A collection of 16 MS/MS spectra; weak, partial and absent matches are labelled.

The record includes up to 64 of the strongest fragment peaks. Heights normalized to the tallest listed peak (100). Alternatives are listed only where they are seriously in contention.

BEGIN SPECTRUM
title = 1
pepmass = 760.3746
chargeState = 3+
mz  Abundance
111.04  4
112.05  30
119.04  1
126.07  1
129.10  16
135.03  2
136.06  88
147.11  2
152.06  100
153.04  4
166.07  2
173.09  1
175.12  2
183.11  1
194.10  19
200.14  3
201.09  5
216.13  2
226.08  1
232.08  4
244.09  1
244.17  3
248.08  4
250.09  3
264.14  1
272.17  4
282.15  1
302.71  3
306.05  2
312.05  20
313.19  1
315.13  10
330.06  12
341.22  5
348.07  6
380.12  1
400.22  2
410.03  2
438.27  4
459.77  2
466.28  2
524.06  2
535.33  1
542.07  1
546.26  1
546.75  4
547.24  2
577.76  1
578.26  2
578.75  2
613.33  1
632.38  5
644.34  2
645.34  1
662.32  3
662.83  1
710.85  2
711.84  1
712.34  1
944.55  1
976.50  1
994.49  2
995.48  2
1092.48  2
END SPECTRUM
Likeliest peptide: SKPTT(ph)PSNEQAGGPSKPPPPPK (weak, 40%); or SKPT(ph)TPSNEQAGGPSKPPPPPK (very weak, 25%); or SKPTTPS(ph)NEQAGGPSKPPPPPK (very weak, 15%); or SKPTTPSNEQAGGPS(ph)KPPPPPK (very weak, 10%)
The peaks do not settle the modification site.
Annotated peaks (first sequence): 129.10 -> y1-H2O, 147.11 -> y1, 216.13 -> b2, 244.17 -> y2, 313.19 -> b3, 341.22 -> y3, 438.27 -> y4, 535.33 -> y5, 632.38 -> y6, 944.55 -> y9

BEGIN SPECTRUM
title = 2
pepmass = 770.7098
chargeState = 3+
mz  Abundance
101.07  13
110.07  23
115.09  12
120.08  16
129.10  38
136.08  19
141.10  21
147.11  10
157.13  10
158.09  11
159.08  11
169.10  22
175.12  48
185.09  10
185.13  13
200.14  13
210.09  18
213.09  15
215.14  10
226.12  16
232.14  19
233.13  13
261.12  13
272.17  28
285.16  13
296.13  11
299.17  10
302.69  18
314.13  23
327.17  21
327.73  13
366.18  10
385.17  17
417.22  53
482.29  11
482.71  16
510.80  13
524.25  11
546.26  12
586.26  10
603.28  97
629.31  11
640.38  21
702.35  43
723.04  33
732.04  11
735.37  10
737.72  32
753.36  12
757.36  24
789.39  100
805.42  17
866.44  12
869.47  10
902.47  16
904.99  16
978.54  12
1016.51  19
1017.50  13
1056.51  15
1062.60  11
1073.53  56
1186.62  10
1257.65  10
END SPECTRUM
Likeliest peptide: ASS(ph)VGSAQTLAALGNLSVGEGQGR (very weak, 35%); or ASSVGSAQT(ph)LAALGNLSVGEGQGR (very weak, 30%); or ASSVGS(ph)AQTLAALGNLSVGEGQGR (very weak, 30%)
The peaks do not settle the modification site.
Annotated peaks (first sequence): 101.07 -> imm. Q, 157.13 -> int(LA-CO), 158.09 -> y1-NH3, 159.08 -> b2, 175.12 -> y1, 185.13 -> int(LA), 215.14 -> int(TL), 232.14 -> y2, 285.16 -> int(LGN), 327.17 -> b4-H3PO4, 417.22 -> y4, 546.26 -> y5, 586.26 -> y6-NH3, 603.28 -> y6, 702.35 -> y7, 789.39 -> y8, 902.47 -> y9, 1016.51 -> y10, 1056.51 -> y11-NH3, 1073.53 -> y11, 1186.62 -> y12, 1257.65 -> y13

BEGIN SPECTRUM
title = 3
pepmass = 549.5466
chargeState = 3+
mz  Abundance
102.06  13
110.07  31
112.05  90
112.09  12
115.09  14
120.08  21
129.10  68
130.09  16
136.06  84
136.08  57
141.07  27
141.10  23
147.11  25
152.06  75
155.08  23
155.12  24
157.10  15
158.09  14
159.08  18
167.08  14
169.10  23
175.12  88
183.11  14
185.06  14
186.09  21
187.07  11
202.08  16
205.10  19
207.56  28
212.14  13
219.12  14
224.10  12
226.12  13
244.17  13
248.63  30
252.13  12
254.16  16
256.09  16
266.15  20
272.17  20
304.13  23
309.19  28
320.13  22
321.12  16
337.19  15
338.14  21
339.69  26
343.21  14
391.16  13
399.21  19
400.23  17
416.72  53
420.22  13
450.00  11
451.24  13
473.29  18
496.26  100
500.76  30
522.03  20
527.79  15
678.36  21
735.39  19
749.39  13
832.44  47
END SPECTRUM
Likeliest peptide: ADS(ph)YAEPGS(ph)LPSHR (moderate, 80%); or ADSY(ph)AEPGS(ph)LPSHR (very weak, 20%)
The peaks do not settle the modification site.
Annotated peaks (first sequence): 102.06 -> imm. E, 110.07 -> imm. H, 112.09 -> imm. R-NH3, 136.08 -> imm. Y, 158.09 -> y1-NH3, 159.08 -> a2, 175.12 -> y1, 187.07 -> b2, 248.63 -> y4^2+, 256.09 -> b3-H3PO4, 339.69 -> y6-H3PO4^2+, 399.21 -> y3, 416.72 -> y8-H3PO4^2+, 496.26 -> y4, 735.39 -> y7-H3PO4, 832.44 -> y8-H3PO4

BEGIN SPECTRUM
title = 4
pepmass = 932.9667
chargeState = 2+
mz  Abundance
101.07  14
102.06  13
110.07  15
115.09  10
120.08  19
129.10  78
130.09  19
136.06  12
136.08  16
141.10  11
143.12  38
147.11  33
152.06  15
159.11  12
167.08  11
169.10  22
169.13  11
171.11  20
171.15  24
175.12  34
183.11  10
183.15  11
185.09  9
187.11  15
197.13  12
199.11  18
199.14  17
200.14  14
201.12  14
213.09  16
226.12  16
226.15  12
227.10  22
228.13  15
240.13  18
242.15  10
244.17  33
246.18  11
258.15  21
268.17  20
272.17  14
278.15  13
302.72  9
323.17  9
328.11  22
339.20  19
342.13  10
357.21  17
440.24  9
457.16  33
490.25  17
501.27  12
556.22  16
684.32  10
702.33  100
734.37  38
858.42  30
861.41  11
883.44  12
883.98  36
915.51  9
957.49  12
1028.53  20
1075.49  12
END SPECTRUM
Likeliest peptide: VVSAIS(ph)SIAVGVPDDEVK (weak, 50%); or VVSAISS(ph)IAVGVPDDEVK (weak, 40%); or VVS(ph)AISSIAVGVPDDEVK (very weak, 5%)
The peaks do not settle the modification site.
Annotated peaks (first sequence): 102.06 -> imm. E, 129.10 -> y1-H2O, 130.09 -> y1-NH3, 147.11 -> y1, 171.15 -> a2, 199.14 -> b2, 228.13 -> int(AVG), 240.13 -> int(VSA-H2O), 246.18 -> y2, 258.15 -> int(VSA), 268.17 -> b3-H2O, 328.11 -> int(PDD), 339.20 -> b4-H2O, 357.21 -> b4, 457.16 -> int(PDDE), 490.25 -> y4, 556.22 -> int(PDDEV), 684.32 -> y6-H2O, 702.33 -> y6, 858.42 -> y8, 883.44 -> y17^2+, 883.98 -> parent-H3PO4^2+, 957.49 -> y9, 1028.53 -> y10

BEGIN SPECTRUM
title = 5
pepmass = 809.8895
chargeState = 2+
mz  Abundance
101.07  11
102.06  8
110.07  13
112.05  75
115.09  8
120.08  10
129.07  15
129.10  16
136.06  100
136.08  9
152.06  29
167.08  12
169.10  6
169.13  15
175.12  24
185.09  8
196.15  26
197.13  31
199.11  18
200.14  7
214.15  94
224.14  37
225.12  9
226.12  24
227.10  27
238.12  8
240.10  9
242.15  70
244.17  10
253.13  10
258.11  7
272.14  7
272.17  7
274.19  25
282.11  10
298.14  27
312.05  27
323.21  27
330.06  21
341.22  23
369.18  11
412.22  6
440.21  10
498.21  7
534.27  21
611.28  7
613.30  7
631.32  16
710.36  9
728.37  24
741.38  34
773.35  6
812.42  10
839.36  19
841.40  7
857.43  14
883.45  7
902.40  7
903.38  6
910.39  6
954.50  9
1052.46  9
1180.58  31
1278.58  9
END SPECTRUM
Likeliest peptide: QIVPEAAAPTTES(ph)PK (moderate, 75%); or QIVPEAAAPTT(ph)ESPK (very weak, 10%); or QIVPEAAAPT(ph)TESPK (very weak, 10%)
The peaks do not settle the modification site.
Annotated peaks (first sequence): 101.07 -> a1, 102.06 -> imm. E, 129.10 -> y1-H2O, 214.15 -> a2, 224.14 -> b2-H2O, 225.12 -> b2-NH3, 242.15 -> b2, 244.17 -> y2, 298.14 -> int(PEA), 323.21 -> b3-H2O, 341.22 -> b3, 369.18 -> int(PEAA), 440.21 -> int(PEAAA), 741.38 -> y7-H3PO4, 812.42 -> y8-H3PO4, 839.36 -> y7, 883.45 -> y9-H3PO4, 910.39 -> y8, 954.50 -> y10-H3PO4, 1052.46 -> y10, 1180.58 -> y12-H3PO4, 1278.58 -> y12

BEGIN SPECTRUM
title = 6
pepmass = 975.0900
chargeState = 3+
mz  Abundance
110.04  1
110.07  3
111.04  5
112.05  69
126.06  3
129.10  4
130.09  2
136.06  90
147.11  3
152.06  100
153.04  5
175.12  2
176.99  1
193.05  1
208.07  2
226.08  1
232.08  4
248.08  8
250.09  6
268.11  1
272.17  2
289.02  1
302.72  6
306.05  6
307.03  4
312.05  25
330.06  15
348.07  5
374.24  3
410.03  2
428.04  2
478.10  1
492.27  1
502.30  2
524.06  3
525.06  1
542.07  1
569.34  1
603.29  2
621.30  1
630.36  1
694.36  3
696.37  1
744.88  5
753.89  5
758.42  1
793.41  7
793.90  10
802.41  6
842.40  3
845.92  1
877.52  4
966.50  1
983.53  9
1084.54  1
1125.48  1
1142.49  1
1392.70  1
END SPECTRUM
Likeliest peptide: T(ph)MTHTATSNTNPPPS(ph)NQPQQQQGGIK (very weak, 30%); or TMTHT(ph)ATSNTNPPPS(ph)NQPQQQQGGIK (very weak, 15%); or TMT(ph)HTATSNTNPPPS(ph)NQPQQQQGGIK (very weak, 15%); or TMTHTATS(ph)NTNPPPS(ph)NQPQQQQGGIK (very weak, 5%)
The peaks do not settle the modification site.
Annotated peaks (first sequence): 110.07 -> imm. H, 129.10 -> y1-H2O, 130.09 -> y1-NH3, 147.11 -> y1, 374.24 -> y4, 492.27 -> y9^2+, 502.30 -> y5, 630.36 -> y6, 696.37 -> y13-H3PO4^2+, 744.88 -> y14-H3PO4^2+, 758.42 -> y7, 793.41 -> y15-H3PO4^2+, 842.40 -> y15^2+, 966.50 -> y9-NH3, 983.53 -> y9, 1142.49 -> b11-H3PO4

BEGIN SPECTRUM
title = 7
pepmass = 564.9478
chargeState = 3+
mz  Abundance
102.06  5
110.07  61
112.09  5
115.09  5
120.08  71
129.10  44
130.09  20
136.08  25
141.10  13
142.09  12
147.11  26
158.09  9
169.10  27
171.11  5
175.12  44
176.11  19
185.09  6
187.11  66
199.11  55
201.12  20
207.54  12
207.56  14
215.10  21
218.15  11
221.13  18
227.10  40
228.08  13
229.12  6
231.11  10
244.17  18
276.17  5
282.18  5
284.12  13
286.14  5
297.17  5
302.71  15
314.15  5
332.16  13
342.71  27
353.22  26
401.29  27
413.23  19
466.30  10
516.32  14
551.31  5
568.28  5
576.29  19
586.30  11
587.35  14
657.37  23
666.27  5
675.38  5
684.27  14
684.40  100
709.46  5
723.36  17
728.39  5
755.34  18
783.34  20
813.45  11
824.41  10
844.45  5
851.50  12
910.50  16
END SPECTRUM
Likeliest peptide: SRTT(ph)TGVPEPADLLR (weak, 40%); or SRT(ph)TTGVPEPADLLR (very weak, 25%); or S(ph)RTTTGVPEPADLLR (very weak, 20%); or SRTTT(ph)GVPEPADLLR (very weak, 10%)
The peaks do not settle the modification site.
Annotated peaks (first sequence): 102.06 -> imm. E, 112.09 -> imm. R-NH3, 158.09 -> y1-NH3, 175.12 -> y1, 284.12 -> int(PAD), 342.71 -> y6^2+, 401.29 -> y3, 516.32 -> y4, 586.30 -> b6-H3PO4, 587.35 -> y5, 666.27 -> b6-H2O, 684.27 -> b6, 684.40 -> y6, 755.34 -> a7, 783.34 -> b7, 813.45 -> y7, 910.50 -> y8

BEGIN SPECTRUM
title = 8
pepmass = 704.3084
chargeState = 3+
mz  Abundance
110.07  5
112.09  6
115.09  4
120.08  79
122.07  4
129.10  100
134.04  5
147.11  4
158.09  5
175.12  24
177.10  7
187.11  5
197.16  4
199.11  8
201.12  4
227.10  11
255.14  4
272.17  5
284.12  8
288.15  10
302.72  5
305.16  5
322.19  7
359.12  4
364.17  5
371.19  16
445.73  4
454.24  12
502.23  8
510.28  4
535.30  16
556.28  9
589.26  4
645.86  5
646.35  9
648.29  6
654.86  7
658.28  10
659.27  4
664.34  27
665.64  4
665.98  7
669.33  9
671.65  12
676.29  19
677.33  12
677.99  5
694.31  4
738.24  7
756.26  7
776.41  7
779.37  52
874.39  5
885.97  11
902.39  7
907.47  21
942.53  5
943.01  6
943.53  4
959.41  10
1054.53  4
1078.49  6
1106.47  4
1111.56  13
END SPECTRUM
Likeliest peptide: RMT(ph)MSSPEGFKDENVFR (moderate, 65%); or RMTMSS(ph)PEGFKDENVFR (very weak, 20%); or RMTMS(ph)SPEGFKDENVFR (very weak, 10%)
The peaks do not settle the modification site.
Annotated peaks (first sequence): 112.09 -> imm. R-NH3, 120.08 -> imm. F, 158.09 -> y1-NH3, 175.12 -> y1, 199.11 -> int(PE-CO), 227.10 -> int(PE), 284.12 -> int(PEG), 288.15 -> b2, 305.16 -> y2-NH3, 322.19 -> y2, 359.12 -> int(DEN), 371.19 -> b3-H3PO4, 445.73 -> y7-NH3^2+, 454.24 -> y7^2+, 502.23 -> b4-H3PO4, 535.30 -> y4, 556.28 -> y9^2+, 589.26 -> b5-H3PO4, 664.34 -> y5, 669.33 -> y11^2+, 671.65 -> parent-H3PO4^3+, 676.29 -> b6-H3PO4, 756.26 -> b6-H2O, 779.37 -> y6, 902.39 -> b8-H3PO4, 907.47 -> y7, 959.41 -> b9-H3PO4, 1054.53 -> y8, 1106.47 -> b10-H3PO4, 1111.56 -> y9

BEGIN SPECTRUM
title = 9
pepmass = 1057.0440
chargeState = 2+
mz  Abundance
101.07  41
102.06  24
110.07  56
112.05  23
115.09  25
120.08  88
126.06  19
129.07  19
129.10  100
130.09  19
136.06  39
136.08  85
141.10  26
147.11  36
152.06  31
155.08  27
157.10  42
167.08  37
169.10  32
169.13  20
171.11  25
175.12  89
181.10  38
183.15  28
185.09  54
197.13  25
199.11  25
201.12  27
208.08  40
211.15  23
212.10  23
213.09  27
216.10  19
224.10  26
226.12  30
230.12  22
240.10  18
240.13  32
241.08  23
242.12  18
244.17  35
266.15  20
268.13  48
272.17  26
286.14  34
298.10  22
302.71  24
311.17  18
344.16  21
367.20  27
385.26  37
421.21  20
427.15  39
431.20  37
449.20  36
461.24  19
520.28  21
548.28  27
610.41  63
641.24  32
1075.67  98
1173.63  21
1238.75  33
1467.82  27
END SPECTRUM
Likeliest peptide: SPTYVTQYPSVLS(ph)PKPLR (strong, 95%)
Annotated peaks: 101.07 -> imm. Q, 136.08 -> imm. Y, 157.10 -> a2, 167.08 -> b2-H2O, 175.12 -> y1, 185.09 -> b2, 268.13 -> b3-H2O, 286.14 -> b3, 385.26 -> y3, 421.21 -> a4, 431.20 -> b4-H2O, 449.20 -> b4, 461.24 -> int(PTYV), 520.28 -> a5, 548.28 -> b5, 610.41 -> y5, 1075.67 -> y10-H3PO4, 1173.63 -> y10, 1238.75 -> y11-H3PO4, 1467.82 -> y13-H3PO4

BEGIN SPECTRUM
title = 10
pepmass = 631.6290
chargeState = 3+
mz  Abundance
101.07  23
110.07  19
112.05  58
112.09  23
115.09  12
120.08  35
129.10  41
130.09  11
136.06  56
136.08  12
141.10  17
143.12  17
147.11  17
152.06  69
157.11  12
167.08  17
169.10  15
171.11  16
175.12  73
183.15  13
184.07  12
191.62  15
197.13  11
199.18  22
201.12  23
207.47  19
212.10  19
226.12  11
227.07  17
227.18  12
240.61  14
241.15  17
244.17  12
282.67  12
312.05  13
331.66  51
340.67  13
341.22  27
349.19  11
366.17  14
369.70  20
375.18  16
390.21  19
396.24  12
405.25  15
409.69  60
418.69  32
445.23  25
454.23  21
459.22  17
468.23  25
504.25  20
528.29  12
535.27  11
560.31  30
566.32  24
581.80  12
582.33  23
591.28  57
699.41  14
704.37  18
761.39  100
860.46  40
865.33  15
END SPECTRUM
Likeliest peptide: RRS(ph)VTS(ph)SVVGLSNGSAR (weak, 45%); or RRS(ph)VT(ph)SSVVGLSNGSAR (weak, 40%); or RRS(ph)VTSS(ph)VVGLSNGSAR (very weak, 10%)
The peaks do not settle the modification site.
Annotated peaks (first sequence): 112.09 -> imm. R-NH3, 157.11 -> b2^2+, 175.12 -> y1, 191.62 -> b3-H3PO4^2+, 240.61 -> b3^2+, 241.15 -> b4-H3PO4^2+, 331.66 -> b5-H2O^2+, 340.67 -> b5^2+, 375.18 -> b6-H3PO4^2+, 390.21 -> y4, 418.69 -> b7-H3PO4^2+, 468.23 -> b8-H3PO4^2+, 504.25 -> y5, 591.28 -> y6, 704.37 -> y7, 761.39 -> y8, 860.46 -> y9

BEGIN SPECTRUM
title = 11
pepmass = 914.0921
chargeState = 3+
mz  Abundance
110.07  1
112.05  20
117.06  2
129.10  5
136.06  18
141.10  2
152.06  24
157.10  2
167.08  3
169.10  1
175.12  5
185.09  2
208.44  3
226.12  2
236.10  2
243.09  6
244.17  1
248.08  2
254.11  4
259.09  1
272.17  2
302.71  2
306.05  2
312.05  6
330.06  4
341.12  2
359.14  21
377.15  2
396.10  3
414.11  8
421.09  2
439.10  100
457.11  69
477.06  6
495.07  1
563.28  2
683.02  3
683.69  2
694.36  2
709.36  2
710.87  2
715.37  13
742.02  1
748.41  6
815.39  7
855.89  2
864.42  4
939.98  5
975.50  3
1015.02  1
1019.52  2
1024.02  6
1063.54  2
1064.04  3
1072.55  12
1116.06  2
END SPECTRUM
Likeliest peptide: ASS(ph)PSSPPAGGSTGVSSARPSSPPPPGGAR (weak, 50%); or ASSPS(ph)SPPAGGSTGVSSARPSSPPPPGGAR (very weak, 15%); or AS(ph)SPSSPPAGGSTGVSSARPSSPPPPGGAR (very weak, 15%); or ASSPSS(ph)PPAGGSTGVSSARPSSPPPPGGAR (very weak, 5%)
The peaks do not settle the modification site.
Annotated peaks (first sequence): 175.12 -> y1, 710.87 -> y15^2+, 748.41 -> y8, 939.98 -> y21^2+, 975.50 -> y22^2+, 1015.02 -> y23-H2O^2+, 1024.02 -> y23^2+, 1063.54 -> y24-H2O^2+, 1064.04 -> y24-NH3^2+, 1072.55 -> y24^2+, 1116.06 -> y25^2+

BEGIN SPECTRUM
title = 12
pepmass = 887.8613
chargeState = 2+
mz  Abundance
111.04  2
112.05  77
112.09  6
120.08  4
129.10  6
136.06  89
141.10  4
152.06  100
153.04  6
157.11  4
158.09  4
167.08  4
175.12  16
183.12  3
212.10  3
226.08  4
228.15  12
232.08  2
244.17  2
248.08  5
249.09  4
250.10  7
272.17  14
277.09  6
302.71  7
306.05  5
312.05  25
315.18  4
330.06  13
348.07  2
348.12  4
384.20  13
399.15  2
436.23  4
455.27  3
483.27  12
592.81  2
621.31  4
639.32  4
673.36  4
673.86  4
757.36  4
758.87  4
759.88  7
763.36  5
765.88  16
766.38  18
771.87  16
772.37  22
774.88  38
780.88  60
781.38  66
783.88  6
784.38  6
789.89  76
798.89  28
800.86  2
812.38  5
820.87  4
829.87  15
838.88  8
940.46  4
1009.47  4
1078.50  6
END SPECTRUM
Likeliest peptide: RASS(ph)VSS(ph)QSSTTGGFR (weak, 55%); or RASS(ph)VS(ph)SQSSTTGGFR (very weak, 15%); or RAS(ph)SVSS(ph)QSSTTGGFR (very weak, 10%)
The peaks do not settle the modification site.
Annotated peaks (first sequence): 112.09 -> imm. R-NH3, 120.08 -> imm. F, 157.11 -> y1-H2O, 158.09 -> y1-NH3, 175.12 -> y1, 228.15 -> b2, 315.18 -> b3, 384.20 -> b4-H3PO4, 436.23 -> y4, 483.27 -> b5-H3PO4, 838.88 -> parent-H3PO4^2+, 940.46 -> y9, 1009.47 -> y10-H3PO4

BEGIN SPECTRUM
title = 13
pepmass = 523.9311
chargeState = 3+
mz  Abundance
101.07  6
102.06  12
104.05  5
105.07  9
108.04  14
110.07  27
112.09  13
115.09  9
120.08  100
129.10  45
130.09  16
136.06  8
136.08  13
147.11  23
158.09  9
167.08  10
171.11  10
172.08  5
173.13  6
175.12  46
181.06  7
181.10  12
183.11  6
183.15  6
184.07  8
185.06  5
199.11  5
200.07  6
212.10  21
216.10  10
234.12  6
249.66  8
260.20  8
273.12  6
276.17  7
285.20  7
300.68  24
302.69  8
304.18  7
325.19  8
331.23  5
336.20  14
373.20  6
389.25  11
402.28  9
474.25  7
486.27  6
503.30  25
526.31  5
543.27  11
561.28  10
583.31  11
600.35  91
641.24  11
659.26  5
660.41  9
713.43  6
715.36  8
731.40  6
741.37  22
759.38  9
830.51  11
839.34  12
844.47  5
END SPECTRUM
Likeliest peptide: RFS(ph)TSPTLPNLTR (weak, 60%); or RFSTS(ph)PTLPNLTR (very weak, 25%); or RFST(ph)SPTLPNLTR (very weak, 10%)
The peaks do not settle the modification site.
Annotated peaks (first sequence): 112.09 -> imm. R-NH3, 120.08 -> imm. F, 158.09 -> y1-NH3, 171.11 -> int(PT-CO), 175.12 -> y1, 181.10 -> int(PT-H2O), 199.11 -> int(PT), 212.10 -> int(PN), 276.17 -> y2, 300.68 -> y5^2+, 304.18 -> b2, 325.19 -> int(LPN), 373.20 -> b3-H3PO4, 389.25 -> y3, 474.25 -> b4-H3PO4, 486.27 -> y4-NH3, 503.30 -> y4, 561.28 -> b5-H3PO4, 600.35 -> y5, 641.24 -> b5-H2O, 659.26 -> b5, 713.43 -> y6, 759.38 -> b7-H3PO4, 839.34 -> b7-H2O

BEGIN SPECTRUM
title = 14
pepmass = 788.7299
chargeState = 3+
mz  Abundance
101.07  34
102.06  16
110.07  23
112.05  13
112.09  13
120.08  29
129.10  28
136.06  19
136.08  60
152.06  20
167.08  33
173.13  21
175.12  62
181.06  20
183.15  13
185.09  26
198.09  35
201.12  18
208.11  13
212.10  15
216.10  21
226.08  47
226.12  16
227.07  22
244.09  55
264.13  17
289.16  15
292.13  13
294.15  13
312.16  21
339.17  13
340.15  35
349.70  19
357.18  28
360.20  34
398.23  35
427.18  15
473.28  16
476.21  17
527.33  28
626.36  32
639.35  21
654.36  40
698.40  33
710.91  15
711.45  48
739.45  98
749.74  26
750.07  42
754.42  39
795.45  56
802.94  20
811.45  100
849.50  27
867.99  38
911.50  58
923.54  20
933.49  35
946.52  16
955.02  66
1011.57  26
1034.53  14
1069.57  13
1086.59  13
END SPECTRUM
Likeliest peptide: RPLSTAIPSYQTSS(ph)PPQIANR (weak, 55%); or RPLSTAIPSYQTS(ph)SPPQIANR (very weak, 25%); or RPLSTAIPSYQT(ph)SSPPQIANR (very weak, 15%)
The peaks do not settle the modification site.
Annotated peaks (first sequence): 101.07 -> imm. Q, 112.09 -> imm. R-NH3, 136.08 -> imm. Y, 175.12 -> y1, 289.16 -> y2, 349.70 -> y6^2+, 360.20 -> y3, 398.23 -> y7^2+, 473.28 -> y4, 476.21 -> int(PSYQ), 626.36 -> b6, 698.40 -> y6, 711.45 -> a7, 739.45 -> b7, 795.45 -> y7, 923.54 -> b9, 1069.57 -> b10-NH3, 1086.59 -> b10

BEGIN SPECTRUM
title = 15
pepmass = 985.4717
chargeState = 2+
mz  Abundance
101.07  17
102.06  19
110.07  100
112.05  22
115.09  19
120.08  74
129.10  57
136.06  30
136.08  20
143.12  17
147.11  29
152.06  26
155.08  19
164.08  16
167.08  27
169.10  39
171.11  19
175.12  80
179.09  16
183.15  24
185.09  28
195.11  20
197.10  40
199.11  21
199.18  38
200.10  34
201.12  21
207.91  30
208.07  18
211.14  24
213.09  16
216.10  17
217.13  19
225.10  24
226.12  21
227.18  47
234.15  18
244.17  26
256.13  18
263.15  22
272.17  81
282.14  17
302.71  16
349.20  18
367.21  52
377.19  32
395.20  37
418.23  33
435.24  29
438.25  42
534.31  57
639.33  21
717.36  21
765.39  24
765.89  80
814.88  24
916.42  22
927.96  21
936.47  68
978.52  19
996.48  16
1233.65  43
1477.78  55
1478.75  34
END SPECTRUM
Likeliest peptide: AVSHPFPASPMIAQPS(ph)PR (strong, 90%)
Annotated peaks: 101.07 -> imm. Q, 110.07 -> imm. H, 120.08 -> imm. F, 143.12 -> a2, 171.11 -> b2, 175.12 -> y1, 256.13 -> int(PAS), 272.17 -> y2, 367.21 -> a4, 377.19 -> b4-H2O, 395.20 -> b4, 438.25 -> y4-H3PO4, 639.33 -> b6, 978.52 -> y9-H3PO4, 1233.65 -> y12-H3PO4, 1477.78 -> y14-H3PO4

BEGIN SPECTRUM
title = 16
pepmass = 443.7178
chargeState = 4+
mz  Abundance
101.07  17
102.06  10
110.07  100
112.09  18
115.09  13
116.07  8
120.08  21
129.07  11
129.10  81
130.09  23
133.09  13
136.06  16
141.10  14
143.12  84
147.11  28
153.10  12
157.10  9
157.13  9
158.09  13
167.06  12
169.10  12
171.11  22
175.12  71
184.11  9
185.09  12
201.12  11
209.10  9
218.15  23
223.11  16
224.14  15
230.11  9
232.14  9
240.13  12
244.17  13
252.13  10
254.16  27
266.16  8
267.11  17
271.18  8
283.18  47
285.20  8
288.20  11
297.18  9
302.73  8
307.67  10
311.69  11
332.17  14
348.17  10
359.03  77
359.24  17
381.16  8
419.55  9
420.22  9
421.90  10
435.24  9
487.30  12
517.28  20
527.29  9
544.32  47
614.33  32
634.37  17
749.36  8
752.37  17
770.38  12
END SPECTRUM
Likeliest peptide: AVGAT(ph)PAAHKSSPPSASR (weak, 45%); or AVGATPAAHKSS(ph)PPSASR (very weak, 35%); or AVGATPAAHKS(ph)SPPSASR (very weak, 15%)
The peaks do not settle the modification site.
Annotated peaks (first sequence): 110.07 -> imm. H, 112.09 -> imm. R-NH3, 143.12 -> a2, 153.10 -> b2-H2O, 158.09 -> y1-NH3, 171.11 -> b2, 175.12 -> y1, 240.13 -> int(PAA), 307.67 -> y6^2+, 420.22 -> y4, 517.28 -> y5, 614.33 -> y6, 770.38 -> y8-H2O

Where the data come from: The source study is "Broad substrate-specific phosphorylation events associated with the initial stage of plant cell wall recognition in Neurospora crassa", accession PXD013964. The sample was prepared from Neurospora crassa. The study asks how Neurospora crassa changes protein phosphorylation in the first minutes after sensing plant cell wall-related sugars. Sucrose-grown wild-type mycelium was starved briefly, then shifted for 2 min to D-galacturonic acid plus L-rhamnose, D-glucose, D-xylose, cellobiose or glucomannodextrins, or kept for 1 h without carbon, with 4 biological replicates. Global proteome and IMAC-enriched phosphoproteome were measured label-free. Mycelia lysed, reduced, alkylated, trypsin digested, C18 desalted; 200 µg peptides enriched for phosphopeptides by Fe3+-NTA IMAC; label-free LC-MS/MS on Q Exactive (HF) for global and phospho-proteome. The peptides come from proteins digested with trypsin.